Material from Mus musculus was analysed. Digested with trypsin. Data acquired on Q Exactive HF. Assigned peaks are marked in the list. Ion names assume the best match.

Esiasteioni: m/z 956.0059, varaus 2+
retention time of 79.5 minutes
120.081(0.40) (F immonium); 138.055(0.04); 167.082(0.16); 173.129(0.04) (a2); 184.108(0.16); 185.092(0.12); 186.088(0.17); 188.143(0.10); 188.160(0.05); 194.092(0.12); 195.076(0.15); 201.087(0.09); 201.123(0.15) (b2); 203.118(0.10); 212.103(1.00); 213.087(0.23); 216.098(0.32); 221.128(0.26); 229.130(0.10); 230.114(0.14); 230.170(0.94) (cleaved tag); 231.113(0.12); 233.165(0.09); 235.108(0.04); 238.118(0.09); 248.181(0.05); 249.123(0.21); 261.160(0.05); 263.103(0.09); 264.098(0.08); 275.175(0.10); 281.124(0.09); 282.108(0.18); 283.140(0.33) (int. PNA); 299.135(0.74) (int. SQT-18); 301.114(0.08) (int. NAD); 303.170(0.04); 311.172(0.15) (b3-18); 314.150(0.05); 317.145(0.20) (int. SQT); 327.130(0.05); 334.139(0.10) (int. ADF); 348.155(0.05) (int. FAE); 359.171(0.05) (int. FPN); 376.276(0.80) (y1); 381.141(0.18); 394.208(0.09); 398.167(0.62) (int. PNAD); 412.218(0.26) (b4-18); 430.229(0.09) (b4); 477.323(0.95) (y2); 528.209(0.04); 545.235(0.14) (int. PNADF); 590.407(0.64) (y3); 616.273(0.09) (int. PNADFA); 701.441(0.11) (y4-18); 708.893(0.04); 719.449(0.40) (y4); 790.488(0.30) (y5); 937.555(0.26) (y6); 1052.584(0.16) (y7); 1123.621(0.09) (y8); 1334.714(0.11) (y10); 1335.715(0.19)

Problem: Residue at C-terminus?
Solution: K, lysine.

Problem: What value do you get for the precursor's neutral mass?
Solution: 1909.997 Da = 2 × (m/z − 1.00728).

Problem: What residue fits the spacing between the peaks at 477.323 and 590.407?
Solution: The residue matching the gap of 113.084 is leucine or isoleucine (L/I), residue mass 113.084.

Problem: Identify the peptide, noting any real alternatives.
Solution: {"LSQTFPNADFAEITK[+229.1629]": "high"}

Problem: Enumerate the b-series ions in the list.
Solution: b2 and b4.

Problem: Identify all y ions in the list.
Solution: y1, y2, y3, y4, y5, y6, y7, y8 and y10.

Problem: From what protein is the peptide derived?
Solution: Albumin (Alb, P07724), residues 243 to 257.

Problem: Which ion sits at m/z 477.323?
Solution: Peak at m/z 477.323, assigned y2: the last 2 residues (TK), charge 1+.